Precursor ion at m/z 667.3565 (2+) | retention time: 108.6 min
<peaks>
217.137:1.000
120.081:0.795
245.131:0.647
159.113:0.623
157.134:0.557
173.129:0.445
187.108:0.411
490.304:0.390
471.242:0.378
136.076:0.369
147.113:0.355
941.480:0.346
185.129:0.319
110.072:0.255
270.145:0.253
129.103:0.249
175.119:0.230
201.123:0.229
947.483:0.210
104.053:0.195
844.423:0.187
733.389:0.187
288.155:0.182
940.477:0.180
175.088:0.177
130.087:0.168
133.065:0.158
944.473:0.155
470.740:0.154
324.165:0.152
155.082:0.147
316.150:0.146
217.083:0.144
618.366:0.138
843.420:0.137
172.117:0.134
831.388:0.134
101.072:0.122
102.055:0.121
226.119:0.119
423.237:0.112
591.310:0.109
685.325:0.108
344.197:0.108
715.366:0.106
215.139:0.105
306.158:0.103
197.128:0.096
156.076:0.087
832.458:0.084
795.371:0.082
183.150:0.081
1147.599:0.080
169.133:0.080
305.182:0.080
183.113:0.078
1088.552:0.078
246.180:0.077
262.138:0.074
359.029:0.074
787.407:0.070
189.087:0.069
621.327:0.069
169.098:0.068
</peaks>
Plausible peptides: {"SVTVDVDGAPFVK": 0.99}
Modifications: none
Molecular formula: C60H96N14O20
Precursor error: +4.4 ppm
Explained intensity: 35%
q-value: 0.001
Measured neutral mass: 1332.698 Da
Residues whose order the peaks leave open: S1-V2, G8-A9, P10-F11
Fragment annotation:
- imm(F), 120.081
- y1-H2O, 129.103
- y1-NH3, 130.087
- y1, 147.113
- a2, 159.113
- b2-H2O, 169.098
- b2, 187.108
- int GAP, 226.119
- y2, 246.180
- b3-H2O, 270.145
- b3, 288.155
- int TVD, 316.150
- int PFV, 344.197
- y4, 490.304
- y6, 618.366
- y7, 733.389
- y8, 832.458
- y9, 947.483
- y11, 1147.599

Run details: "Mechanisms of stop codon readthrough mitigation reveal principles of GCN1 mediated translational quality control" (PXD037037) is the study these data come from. Organisms in this study: Caenorhabditis elegans and Homo sapiens. Digested with trypsin. Mass spectrometer: Q Exactive HF. Fragmentation method: HCD.